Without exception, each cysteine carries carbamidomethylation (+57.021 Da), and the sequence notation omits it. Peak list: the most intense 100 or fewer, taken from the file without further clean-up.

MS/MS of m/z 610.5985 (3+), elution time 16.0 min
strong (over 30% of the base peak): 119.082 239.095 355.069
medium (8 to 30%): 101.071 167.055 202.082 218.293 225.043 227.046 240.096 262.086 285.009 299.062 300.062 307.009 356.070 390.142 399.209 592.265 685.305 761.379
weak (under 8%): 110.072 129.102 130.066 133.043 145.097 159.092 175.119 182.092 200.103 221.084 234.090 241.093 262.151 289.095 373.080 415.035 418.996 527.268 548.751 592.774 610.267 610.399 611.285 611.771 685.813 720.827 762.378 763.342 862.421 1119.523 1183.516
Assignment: TCQAWSSM[Oxidation]TPHQHSR
Confidence: almost certain, 99%
Monoisotopic mass: 1828.7733 Da
Mass error: +0.2 ppm
Intensity explained: 27%
Backbone bonds with an ion: 11 of 14
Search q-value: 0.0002
Stretches of unproven order: T1-C2, S7-M8, P10-H11
Peak labels:
262.086,b2
101.071,imm(Q)
761.379,y6
592.265,y10++
399.209,y3
390.142,b3
685.305,y11++
159.092,imm(W)
234.090,a2
762.378,y6 13C
262.151,y2
862.421,y7
720.827,y12++
175.119,y1
133.043,imm(C(cam))
1119.523,y10-CH4SO
1183.516,y10
110.072,imm(H)
527.268,y4
548.751,y9++

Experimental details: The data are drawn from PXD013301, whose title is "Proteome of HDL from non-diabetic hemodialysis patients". The specimen is from Homo sapiens. Digested with trypsin. The peptides were measured on Q Exactive.